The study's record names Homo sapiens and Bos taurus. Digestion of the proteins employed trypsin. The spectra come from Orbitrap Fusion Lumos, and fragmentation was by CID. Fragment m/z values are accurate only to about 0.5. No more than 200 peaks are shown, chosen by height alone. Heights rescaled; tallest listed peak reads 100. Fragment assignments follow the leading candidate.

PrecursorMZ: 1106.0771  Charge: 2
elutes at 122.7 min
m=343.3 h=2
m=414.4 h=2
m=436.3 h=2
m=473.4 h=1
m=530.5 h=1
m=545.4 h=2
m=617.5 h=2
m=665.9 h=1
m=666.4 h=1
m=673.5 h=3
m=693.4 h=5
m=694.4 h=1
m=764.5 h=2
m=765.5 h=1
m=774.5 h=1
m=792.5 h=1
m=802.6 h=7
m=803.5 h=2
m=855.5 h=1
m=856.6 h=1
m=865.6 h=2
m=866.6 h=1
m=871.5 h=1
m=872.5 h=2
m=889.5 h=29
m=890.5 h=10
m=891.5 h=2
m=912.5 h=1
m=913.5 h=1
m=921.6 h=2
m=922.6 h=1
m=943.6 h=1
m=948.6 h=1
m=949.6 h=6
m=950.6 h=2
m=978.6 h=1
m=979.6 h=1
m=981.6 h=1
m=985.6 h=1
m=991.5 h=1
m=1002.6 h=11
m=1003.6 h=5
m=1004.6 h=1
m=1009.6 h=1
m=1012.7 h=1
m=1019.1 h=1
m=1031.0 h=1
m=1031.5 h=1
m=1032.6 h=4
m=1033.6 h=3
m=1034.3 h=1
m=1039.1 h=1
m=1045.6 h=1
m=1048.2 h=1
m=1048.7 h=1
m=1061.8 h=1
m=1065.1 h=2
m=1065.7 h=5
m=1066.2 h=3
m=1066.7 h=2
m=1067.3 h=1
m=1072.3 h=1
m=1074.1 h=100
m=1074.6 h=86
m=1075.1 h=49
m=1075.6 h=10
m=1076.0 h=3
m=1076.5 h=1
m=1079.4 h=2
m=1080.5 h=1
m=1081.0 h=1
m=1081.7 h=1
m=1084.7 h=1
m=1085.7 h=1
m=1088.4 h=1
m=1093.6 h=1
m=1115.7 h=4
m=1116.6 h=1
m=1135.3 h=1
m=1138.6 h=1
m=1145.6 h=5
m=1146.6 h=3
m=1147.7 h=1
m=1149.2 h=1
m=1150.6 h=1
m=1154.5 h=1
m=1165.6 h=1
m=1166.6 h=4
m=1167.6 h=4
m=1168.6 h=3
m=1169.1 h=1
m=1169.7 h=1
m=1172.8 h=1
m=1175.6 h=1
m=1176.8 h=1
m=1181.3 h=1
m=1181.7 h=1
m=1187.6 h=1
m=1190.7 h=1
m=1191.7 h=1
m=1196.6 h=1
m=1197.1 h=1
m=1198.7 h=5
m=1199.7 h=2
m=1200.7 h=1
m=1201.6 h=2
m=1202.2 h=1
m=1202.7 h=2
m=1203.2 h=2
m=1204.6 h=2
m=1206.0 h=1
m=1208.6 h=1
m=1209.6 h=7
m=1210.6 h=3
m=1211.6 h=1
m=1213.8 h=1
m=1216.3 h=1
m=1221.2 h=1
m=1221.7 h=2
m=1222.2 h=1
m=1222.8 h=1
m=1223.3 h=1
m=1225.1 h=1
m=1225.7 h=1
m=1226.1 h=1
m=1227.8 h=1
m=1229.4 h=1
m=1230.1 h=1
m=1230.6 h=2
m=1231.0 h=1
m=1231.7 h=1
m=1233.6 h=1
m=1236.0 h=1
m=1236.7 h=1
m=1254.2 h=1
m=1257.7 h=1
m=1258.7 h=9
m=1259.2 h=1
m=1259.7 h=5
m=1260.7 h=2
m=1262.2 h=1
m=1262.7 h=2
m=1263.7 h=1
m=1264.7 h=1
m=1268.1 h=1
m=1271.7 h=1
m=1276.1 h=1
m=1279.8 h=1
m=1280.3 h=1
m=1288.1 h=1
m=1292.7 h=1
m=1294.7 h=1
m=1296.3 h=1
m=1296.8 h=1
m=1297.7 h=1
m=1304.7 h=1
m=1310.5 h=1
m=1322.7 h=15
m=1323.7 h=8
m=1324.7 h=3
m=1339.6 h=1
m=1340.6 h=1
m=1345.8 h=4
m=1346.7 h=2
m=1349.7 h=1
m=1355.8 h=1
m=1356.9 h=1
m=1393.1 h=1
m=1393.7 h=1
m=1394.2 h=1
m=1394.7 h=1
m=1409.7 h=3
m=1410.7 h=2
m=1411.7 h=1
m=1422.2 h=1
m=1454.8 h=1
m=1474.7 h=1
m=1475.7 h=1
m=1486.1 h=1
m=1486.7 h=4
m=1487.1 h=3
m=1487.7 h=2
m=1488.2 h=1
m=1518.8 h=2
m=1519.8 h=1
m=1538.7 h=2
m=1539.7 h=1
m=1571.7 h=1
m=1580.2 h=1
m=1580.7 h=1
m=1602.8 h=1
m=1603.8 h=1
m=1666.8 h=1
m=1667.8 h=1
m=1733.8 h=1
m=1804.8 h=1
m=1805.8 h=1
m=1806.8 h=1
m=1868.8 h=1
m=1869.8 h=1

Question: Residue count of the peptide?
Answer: 17 residues in total.

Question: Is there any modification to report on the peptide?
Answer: Yes, it carries a TMT 6/10/11-plex tag on the N-terminus and oxidation on M7.

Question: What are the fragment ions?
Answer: y6+ 693.4 | y8+ +PV 889.5 | y9+ +L 1002.6 | y10+ +I 1115.7 | y12+ +FM(+15.99) 1409.7 | b2+ +(+229.16)-LA 414.4 | b3+ +M 545.4 | b4+ +Q 673.5 | b5+ +E 802.6 | b6+ +F 949.6 | b8+ +M(+15.99)I 1209.6 | b9+ +L 1322.7 | y6+ iso1 694.4 | b5+ iso1 803.5 | y8+ iso1 890.5 | b6+ iso1 950.6 | y9+ iso1 1003.6 | y10+ iso1 1116.6 | b8+ iso1 1210.6 | b9+ iso1 1323.7 | y12+ iso1 1410.7

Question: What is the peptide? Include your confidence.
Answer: (+229.16)-LAMQEFM(+15.99)ILPVGAENFR (99%)

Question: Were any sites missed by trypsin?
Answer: Missed cleavages: none.